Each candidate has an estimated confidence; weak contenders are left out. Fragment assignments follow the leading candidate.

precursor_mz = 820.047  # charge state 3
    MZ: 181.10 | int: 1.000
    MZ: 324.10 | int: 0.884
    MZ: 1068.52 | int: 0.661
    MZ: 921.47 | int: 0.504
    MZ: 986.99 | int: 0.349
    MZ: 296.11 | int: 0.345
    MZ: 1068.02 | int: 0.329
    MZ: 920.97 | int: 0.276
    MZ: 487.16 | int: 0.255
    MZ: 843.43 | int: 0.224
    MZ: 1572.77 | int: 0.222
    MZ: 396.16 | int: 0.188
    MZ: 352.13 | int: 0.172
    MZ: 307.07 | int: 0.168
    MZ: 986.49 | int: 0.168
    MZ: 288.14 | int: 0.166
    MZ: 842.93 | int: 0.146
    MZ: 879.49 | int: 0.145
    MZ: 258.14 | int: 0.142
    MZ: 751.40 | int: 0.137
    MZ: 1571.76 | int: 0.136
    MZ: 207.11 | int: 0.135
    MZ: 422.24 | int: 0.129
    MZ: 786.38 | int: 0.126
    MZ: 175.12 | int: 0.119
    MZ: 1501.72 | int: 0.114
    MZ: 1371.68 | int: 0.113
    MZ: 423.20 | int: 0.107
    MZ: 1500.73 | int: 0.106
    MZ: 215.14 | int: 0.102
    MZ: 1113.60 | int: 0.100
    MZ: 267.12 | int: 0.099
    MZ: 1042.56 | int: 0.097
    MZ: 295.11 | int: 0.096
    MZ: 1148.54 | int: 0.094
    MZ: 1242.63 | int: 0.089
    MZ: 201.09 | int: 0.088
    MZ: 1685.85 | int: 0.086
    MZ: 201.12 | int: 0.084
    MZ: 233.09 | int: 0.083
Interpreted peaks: [(422.24, "y3"), (751.40, "y6"), (879.49, "y7"), (1042.56, "y8"), (1113.60, "y9"), (1242.63, "y10"), (1371.68, "y11"), (1500.73, "y12"), (1571.76, "y13"), (786.38, "y13++"), (842.93, "y14++"), (920.97, "y16++"), (986.49, "y17++"), (1068.02, "y18++"), (324.10, "b2"), (487.16, "b3"), (258.14, "y2-NH3"), (296.11, "a2"), (201.09, "int. AE"), (267.12, "int. YM-CO"), (288.14, "int. MGV"), (295.11, "int. YM"), (352.13, "int. YMG"), (843.43, "y14++ 13C"), (921.47, "y16++ 13C"), (986.99, "y17++ 13C"), (1068.52, "y18++ 13C"), (1501.72, "y12 13C"), (1572.77, "y13 13C")]
Candidate peptides:
* YC[Carbamidomethyl]YMGVIAEEEAYKSELFQK, 99%
Chemical formula: C111H164N24O35S2
Intensity explained: 75%
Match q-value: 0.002
Protein match: Serine-protein kinase ATM (ATM, Q13315)
Location: 729-748
Measured neutral mass: 2457.119 Da
Residues the ladder does not order: Y1-C2, G5-V6, S15-L17, F18-K20

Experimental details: Sample organism: Homo sapiens. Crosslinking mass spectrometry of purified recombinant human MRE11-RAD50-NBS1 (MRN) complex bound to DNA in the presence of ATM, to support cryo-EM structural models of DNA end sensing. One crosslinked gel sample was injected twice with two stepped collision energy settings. Sample details: material: purified recombinant MRN complex with ATM and DNA; strain: Expi293F (expression host); treatment: BS3 crosslinking with 80 bp dsDNA, ATP and ATM; extract: in-gel trypsin digest. Enzyme: trypsin. Instrument = Orbitrap Exploris 480. Fragment peaks have been charge-reduced to 1+ wherever their charge could be determined.